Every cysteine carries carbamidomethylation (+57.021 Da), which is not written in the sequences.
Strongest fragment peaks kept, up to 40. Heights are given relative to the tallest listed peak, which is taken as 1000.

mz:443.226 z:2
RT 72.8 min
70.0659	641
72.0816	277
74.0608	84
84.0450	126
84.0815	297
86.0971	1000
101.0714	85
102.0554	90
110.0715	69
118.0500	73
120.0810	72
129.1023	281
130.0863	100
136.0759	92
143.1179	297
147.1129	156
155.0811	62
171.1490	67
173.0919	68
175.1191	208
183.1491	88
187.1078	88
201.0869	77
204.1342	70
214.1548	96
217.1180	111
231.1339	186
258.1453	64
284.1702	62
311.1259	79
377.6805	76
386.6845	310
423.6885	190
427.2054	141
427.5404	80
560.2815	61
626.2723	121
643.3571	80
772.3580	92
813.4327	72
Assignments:
86.0971  immonium L/I
70.0659  immonium P
386.6845  y6++
84.0815  immonium K-NH3
129.1023  y1-H2O
147.1129  y1
84.0450  immonium E-H2O
130.0863  y1-NH3
772.3580  y6
102.0554  immonium E
183.1491  a2
377.6805  y6-H2O++
120.0810  immonium F
110.0715  immonium H
284.1702  y2
560.2815  y4
ID: IPDFEHK
Est. probability: 95%
Molecular formula: C41H60N10O12
Intensity explained: 56%
Bond coverage: 4 of 6
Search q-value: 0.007
Order taken from the database: P2-D3, F4-E5

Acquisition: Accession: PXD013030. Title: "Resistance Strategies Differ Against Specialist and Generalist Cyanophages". Recorded for this sample: organism: Synechococcus; treatment: cyanophage infection. Digestion was done with trypsin. Instrument used: Q Exactive. Fragmentation used: HCD.